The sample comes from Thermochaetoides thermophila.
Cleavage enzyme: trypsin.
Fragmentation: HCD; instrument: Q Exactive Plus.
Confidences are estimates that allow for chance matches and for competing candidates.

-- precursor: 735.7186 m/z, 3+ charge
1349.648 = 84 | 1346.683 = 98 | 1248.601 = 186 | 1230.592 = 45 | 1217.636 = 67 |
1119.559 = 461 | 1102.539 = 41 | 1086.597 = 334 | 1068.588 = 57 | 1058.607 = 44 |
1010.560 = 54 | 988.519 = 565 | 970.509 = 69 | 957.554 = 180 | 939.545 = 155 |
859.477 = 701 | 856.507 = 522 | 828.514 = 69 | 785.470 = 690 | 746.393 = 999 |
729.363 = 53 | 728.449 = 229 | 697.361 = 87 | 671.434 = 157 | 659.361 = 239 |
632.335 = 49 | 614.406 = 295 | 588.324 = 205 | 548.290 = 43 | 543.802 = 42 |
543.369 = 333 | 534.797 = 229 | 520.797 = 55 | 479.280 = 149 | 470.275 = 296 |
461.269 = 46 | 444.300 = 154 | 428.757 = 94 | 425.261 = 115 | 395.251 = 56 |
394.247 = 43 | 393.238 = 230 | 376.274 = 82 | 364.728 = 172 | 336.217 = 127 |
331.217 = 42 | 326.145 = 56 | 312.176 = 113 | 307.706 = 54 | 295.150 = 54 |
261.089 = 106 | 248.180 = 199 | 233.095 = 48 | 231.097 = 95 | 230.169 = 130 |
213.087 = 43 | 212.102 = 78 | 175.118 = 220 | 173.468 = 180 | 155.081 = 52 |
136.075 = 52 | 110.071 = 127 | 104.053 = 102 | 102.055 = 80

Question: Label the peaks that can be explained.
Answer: 175.118: y1 | 312.176: y2 | 425.261: y3 | 588.324: y4 | 659.361: y5 | 746.393: y6 | 859.477: y7 | 988.519: y8 | 1119.559: y9 | 1248.601: y10 | 1349.648: y11 | 331.217: b1 | 444.300: b2 | 543.369: b3 | 614.406: b4 | 728.449: b6 | 785.470: b7 | 856.507: b8 | 957.554: b9 | 1086.597: b10 | 1217.636: b11 | 1346.683: b12 | 295.150: y2-NH3 | 729.363: y6-NH3 | 970.509: y8-H2O | 1102.539: y9-NH3 | 1230.592: y10-H2O | 939.545: b9-H2O | 1068.588: b10-H2O | 828.514: a8 | 1058.607: a10 | 213.087: TE-H2O internal | 231.097: TE internal | 233.095: EM-CO internal | 261.089: EM internal | 102.055: imm. E | 104.053: imm. M | 110.071: imm. H | 136.075: imm. Y | 230.169: intact tag

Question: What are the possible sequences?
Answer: [+229.1629]-TIVAGGGATEMEISAYLHR
Chance of being right: 99%

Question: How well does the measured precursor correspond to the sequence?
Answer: The m/z calculates to 735.7227, so the error is -5.6 ppm.

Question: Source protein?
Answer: T-complex protein 1 subunit eta (CTHT_0018870, G0S2X8, Chaetomium thermophilum), residues 427 to 445.